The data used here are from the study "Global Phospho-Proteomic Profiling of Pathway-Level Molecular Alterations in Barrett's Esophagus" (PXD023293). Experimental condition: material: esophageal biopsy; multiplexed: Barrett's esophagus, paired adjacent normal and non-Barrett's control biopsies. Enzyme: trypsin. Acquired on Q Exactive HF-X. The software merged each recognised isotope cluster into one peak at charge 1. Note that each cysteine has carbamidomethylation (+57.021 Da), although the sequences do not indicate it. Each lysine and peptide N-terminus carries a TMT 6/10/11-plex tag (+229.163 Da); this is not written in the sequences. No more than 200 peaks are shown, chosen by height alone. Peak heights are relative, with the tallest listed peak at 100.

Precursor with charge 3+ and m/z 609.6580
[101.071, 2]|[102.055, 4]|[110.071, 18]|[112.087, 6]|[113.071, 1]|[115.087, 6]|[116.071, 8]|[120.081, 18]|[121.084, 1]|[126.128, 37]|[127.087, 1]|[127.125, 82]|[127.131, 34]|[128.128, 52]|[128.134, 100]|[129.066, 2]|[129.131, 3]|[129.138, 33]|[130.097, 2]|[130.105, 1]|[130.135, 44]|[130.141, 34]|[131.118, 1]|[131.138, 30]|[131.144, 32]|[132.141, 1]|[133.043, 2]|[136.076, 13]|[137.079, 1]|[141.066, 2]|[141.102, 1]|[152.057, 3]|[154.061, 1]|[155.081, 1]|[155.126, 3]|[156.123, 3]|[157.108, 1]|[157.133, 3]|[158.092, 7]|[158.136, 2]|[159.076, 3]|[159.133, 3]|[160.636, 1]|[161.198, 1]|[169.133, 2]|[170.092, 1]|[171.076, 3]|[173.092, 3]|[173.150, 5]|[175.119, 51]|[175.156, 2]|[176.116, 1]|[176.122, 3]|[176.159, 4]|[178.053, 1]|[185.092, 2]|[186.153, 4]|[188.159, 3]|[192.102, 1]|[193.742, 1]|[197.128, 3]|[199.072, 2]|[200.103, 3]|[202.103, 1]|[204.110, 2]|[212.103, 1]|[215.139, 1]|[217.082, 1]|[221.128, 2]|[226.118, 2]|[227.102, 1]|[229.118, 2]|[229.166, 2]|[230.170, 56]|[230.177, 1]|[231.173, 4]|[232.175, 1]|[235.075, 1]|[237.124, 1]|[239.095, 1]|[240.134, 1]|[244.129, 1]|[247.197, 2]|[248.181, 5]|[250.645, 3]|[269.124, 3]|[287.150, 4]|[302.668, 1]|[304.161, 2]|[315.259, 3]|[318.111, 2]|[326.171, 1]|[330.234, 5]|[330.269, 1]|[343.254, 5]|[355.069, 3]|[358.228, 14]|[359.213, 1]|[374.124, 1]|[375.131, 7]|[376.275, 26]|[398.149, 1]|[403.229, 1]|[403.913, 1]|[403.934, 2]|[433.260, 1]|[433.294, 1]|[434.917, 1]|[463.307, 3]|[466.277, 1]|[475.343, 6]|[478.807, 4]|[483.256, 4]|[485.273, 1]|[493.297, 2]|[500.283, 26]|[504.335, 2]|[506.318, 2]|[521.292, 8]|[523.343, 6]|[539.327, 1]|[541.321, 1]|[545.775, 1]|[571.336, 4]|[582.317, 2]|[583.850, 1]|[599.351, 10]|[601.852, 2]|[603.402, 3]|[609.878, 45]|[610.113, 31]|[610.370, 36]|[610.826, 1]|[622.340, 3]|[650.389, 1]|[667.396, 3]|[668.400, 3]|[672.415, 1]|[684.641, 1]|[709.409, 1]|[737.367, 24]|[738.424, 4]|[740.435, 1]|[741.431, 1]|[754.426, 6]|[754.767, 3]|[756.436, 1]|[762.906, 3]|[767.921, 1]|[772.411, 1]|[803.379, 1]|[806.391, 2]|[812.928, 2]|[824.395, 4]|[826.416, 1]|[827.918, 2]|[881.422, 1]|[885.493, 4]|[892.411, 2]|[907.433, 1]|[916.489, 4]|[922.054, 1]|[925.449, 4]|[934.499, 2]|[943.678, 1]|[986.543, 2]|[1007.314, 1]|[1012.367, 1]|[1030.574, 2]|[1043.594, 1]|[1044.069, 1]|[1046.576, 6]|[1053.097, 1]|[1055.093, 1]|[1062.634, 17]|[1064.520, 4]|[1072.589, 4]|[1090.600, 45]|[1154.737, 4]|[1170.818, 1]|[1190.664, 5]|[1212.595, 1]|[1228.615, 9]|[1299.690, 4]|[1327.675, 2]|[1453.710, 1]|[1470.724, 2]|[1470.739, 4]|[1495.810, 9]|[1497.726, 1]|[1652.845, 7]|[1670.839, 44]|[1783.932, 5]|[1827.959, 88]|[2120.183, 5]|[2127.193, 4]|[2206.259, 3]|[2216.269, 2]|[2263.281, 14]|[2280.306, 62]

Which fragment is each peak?
101.071,imm. Q
102.055,imm. E
112.087,imm. R-NH3
120.081,imm. F
121.084,imm. F 13C
126.128,reporter ion
127.125,reporter ion
127.131,reporter ion
128.128,reporter ion
128.134,reporter ion
129.131,reporter ion
129.138,reporter ion
130.135,reporter ion
130.141,reporter ion
131.138,reporter ion
131.144,reporter ion
132.141,reporter ion 13C
136.076,imm. Y
137.079,imm. Y 13C
157.108,y_1-H2O
158.092,y_1-NH3
175.119,y_1
176.122,y_1 13C
230.170,tag ion
231.173,tag ion 13C
232.175,tag ion 13C2
250.645,y_4++
304.161,y_2
326.171,internal-PVE
330.234,a_1
358.228,b_1
403.229,y_3
483.256,y_4-NH3
493.297,a_2
500.283,y_4
521.292,b_2
599.351,y_5
622.340,b_3
737.367,b_4
738.424,y_6-NH3
806.391,b_5-H2O
824.395,b_5
885.493,y_7-NH3
907.433,b_6-H2O
925.449,b_6
986.543,y_8-NH3
1072.589,y_9-H2O
1090.600,y_9
1228.615,b_8
1299.690,a_9
1327.675,b_9
1652.845,b_12

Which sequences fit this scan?
#1 QYTDSTFRVPVER | 99%

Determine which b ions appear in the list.
b1, b2, b3, b4, b5, b6, b8, b9 and b12.

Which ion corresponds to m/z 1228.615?
That's b_8 at m/z 1228.615, in other words the first 8 residues (QYTDSTFR), charge 1+.

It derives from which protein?
Ceruloplasmin (CP, P00450), residues 786 to 798.

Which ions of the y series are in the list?
y1, y2, y3, y4, y5 and y9.